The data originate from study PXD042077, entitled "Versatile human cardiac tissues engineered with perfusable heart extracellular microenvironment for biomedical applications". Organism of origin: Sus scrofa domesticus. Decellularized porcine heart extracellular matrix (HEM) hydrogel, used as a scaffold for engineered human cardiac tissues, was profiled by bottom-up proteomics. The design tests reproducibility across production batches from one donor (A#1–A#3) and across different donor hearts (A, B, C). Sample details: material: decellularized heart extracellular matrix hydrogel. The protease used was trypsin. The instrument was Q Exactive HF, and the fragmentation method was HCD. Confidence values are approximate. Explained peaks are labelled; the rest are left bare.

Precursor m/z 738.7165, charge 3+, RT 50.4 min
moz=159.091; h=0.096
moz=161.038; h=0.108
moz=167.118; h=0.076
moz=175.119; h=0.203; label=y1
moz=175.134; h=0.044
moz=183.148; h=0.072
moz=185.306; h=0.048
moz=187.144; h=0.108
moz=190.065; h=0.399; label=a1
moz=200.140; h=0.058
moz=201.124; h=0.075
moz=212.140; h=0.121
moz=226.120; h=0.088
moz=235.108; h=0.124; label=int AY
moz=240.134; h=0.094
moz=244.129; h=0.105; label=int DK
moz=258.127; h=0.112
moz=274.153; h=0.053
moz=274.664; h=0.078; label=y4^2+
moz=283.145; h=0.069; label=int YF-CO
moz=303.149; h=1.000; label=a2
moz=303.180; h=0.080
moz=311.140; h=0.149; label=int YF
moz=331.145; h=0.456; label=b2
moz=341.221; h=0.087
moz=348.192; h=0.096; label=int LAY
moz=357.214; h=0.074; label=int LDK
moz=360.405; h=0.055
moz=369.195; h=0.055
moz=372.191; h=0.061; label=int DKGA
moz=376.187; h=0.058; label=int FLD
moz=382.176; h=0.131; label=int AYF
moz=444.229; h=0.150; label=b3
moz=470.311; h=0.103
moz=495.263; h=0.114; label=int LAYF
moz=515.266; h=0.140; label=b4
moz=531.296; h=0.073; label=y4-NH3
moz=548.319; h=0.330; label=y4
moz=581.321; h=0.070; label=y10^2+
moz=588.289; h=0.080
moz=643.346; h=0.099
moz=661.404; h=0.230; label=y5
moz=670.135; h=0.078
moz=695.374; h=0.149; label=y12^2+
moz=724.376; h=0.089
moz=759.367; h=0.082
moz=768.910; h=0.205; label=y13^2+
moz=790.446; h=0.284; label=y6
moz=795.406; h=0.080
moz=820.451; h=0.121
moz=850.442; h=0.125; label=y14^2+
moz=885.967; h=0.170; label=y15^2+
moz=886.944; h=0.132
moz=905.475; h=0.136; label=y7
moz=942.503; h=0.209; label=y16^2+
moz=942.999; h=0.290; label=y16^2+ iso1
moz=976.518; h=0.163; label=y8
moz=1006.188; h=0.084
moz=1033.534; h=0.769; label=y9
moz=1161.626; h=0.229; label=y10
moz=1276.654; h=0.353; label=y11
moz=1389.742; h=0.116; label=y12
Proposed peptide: (cam)-C(cam)LLAYFLDKGADELPYLR
How sure: fair
Precursor neutral mass: 2213.128 Da